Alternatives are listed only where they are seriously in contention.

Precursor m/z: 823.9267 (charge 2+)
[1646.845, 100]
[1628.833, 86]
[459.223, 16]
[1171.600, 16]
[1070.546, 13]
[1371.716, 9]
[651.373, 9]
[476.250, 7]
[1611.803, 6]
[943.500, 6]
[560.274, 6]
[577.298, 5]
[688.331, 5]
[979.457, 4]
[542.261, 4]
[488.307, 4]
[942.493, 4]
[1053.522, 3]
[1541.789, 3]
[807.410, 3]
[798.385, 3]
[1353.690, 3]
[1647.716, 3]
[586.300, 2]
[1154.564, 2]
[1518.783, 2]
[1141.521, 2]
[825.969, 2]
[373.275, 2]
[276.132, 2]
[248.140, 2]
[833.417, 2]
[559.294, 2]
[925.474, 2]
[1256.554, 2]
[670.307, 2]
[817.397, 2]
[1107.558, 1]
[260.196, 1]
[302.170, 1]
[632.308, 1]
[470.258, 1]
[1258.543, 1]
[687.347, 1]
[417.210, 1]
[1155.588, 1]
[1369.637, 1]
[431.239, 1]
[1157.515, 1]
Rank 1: QFK(lac)TQQYYDILK (0.90)
PTMs: lactylation on K3 | Theoretical neutral mass: 1645.8352 Da | Bond coverage: 10 of 11 | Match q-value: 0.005 | Source protein: Medium-chain acyl-CoA ligase ACSF2, mitochondrial (Acsf2, Q8VCW8) | Protein positions: 180-191 | Organism: Mus musculus | Neutral mass: 1645.839 Da
Marked peaks: y2 at 260.196 | y3 at 373.275 | y4 at 488.307 | y5 at 651.373 | y7 at 942.493 | y8 at 1070.546 | y9 at 1171.600 | y9++ at 586.300 | y10 at 1371.716 | y11 at 1518.783 | b2 at 276.132 | b3 at 476.250 | b4 at 577.298 | b6 at 833.417 | b6++ at 417.210 | y7-NH3 at 925.474 | y8-NH3 at 1053.522 | y9-NH3 at 1154.564 | y10-H2O at 1353.690 | b3-NH3 at 459.223 | b4-H2O at 559.294 | b4-NH3 at 560.274 | b5-H2O at 687.347 | b5-NH3 at 688.331 | b7-NH3 at 979.457 | b8-H2O at 1141.521 | b9-H2O at 1256.554 | b10-H2O at 1369.637 | a2 at 248.140 | precursor at 1646.845

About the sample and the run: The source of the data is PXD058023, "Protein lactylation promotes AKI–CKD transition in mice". Sample from Mus musculus. For digestion, trypsin was used. MS instrument: timsTOF Pro. Fragments with a clear isotope pattern were recalculated as singly charged ions.